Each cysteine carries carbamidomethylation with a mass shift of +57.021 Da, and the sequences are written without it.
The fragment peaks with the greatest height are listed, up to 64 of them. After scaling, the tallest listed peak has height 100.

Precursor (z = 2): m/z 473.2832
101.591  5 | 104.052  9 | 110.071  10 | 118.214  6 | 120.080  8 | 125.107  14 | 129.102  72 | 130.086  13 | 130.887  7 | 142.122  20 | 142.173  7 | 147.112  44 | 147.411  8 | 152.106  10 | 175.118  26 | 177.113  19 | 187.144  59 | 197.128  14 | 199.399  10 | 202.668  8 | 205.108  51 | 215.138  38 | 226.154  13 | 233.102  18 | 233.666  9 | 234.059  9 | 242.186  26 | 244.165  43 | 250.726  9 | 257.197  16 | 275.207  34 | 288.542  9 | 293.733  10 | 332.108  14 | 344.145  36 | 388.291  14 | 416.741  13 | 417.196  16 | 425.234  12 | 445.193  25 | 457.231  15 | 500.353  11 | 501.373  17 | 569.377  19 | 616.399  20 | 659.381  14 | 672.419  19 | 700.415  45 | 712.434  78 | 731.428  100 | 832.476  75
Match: LTDDILKK (0.99)
Modifications: none
Formula: C42H76N10O14
Precursor mass error: -2.5 ppm
Explained intensity: 53%
Backbone bonds with an ion: 7 of 7
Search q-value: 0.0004
Source protein: beta-lactamase (Fjoh_3485, A5FE61)
Taxon: Flavobacterium johnsoniae
Order taken from the database: none
Explained peaks: [(147.112, "y1"), (275.207, "y2"), (388.291, "y3"), (501.373, "y4"), (616.399, "y5"), (731.428, "y6"), (832.476, "y7"), (416.741, "y7²⁺"), (215.138, "b2"), (445.193, "b4"), (129.102, "y1-H2O"), (130.086, "y1-NH3"), (257.197, "y2-H2O"), (197.128, "b2-H2O"), (187.144, "a2"), (417.196, "a4"), (332.108, "internal TDD"), (344.145, "internal DDI"), (457.231, "internal DDIL")]

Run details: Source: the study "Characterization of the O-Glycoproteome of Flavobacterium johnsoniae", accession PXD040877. Derived from Flavobacterium johnsoniae UW101. Conditions of this sample: strain: UW101; extract: SDS-PAGE gel bands, trypsin digest. The peptides result from digestion with trypsin. The experiment used Orbitrap Fusion Lumos as its mass spectrometer.